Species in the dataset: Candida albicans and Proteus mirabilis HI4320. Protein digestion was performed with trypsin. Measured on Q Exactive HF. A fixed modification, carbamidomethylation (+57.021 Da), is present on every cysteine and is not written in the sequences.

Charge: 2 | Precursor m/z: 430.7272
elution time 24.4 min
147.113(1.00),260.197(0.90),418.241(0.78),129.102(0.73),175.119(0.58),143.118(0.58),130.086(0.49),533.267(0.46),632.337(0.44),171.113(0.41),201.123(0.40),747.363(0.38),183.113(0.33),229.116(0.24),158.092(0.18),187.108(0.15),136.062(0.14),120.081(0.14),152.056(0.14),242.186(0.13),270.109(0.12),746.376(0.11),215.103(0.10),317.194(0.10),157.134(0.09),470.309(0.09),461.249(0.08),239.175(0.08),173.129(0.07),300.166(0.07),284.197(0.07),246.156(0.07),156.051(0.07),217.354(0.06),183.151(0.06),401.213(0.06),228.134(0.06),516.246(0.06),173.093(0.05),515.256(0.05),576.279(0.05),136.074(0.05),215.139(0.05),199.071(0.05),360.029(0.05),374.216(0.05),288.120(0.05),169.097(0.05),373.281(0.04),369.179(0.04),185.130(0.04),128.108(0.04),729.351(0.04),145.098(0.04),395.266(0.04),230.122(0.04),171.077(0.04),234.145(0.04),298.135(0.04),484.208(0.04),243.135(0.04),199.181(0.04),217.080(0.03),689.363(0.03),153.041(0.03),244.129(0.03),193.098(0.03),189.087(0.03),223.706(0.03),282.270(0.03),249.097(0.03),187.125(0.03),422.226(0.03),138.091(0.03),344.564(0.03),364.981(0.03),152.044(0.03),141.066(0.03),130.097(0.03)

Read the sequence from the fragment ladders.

Since the precursor at m/z 430.7272 has charge 2+, its neutral mass is 859.440 Da.

y ladder (C-terminus first), start = water + proton (19.018):
y1 175.119: +156.101 = R
y2 246.156: +71.037 = A
y3 317.194: +71.038 = A
y4 418.241: +101.047 = T
y5 533.267: +115.026 = D
y6 632.337: +99.070 = V
y7 747.363: +115.026 = D
The whole peptide (MH+) lies 113.08 above the last y ion, matching L/I

Match: LDVDTAAR, calculated mass 859.440 Da. The steps do not tell L from I, so the letters chosen there are not shown by the ladders.

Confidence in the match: 99%
Matched peaks: 418.241 -> y4; 175.119 -> y1; 533.267 -> y5; 632.337 -> y6; 201.123 -> a2; 747.363 -> y7; 229.116 -> b2; 158.092 -> y1-NH3; 270.109 -> internal DTA-H2O; 317.194 -> y3; 300.166 -> y3-NH3; 246.156 -> y2; 401.213 -> y4-NH3; 516.246 -> y5-NH3; 515.256 -> y5-H2O; 288.120 -> internal DTA; 729.351 -> y7-H2O; 244.129 -> internal TAA